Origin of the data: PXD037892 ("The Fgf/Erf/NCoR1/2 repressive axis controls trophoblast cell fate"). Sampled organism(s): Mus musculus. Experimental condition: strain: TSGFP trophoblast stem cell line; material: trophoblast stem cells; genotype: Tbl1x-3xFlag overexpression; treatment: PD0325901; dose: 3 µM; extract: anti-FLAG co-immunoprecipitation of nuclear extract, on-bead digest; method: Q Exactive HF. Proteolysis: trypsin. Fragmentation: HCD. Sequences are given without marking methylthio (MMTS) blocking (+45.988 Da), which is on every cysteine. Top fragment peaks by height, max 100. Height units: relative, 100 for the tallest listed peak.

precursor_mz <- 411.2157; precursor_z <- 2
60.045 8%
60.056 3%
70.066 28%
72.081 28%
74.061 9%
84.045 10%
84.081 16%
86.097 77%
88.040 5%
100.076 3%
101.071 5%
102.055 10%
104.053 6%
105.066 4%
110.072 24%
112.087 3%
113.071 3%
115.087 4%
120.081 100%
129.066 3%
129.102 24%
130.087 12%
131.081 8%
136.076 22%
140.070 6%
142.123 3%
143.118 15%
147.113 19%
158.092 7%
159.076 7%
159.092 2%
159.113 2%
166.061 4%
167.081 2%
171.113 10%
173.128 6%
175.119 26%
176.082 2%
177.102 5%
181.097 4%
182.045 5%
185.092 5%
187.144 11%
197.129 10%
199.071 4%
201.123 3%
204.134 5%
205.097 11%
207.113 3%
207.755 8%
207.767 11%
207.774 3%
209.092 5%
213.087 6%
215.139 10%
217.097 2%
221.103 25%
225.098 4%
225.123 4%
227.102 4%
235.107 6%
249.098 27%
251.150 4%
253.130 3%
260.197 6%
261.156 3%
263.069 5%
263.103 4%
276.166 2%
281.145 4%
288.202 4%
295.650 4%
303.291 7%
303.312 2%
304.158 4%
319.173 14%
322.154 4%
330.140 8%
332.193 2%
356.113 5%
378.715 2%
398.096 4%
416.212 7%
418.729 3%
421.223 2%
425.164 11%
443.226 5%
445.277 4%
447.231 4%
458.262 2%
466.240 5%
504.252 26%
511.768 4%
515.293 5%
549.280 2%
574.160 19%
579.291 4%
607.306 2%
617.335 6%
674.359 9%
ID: FGLGQSGR (prob. 99%)
Mass error: -2.8 ppm
Intensity explained: 35%
Cleavages seen: 6 of 7
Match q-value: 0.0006
Protein: CLIP-associating protein 1 (Clasp1, Q80TV8)
Residues: 773-780
Species: Mus musculus
Fragment matches:
120.081  F immonium
86.097  L/I immonium
504.252  y5
175.119  y1
319.173  y3
205.097  b2
84.045  Q-NH3 immonium
674.359  y7
60.045  S immonium
330.140  internal-GQSG
158.092  y1-NH3
617.335  y6
177.102  a2
101.071  Q immonium
447.231  y4
112.087  R-NH3 immonium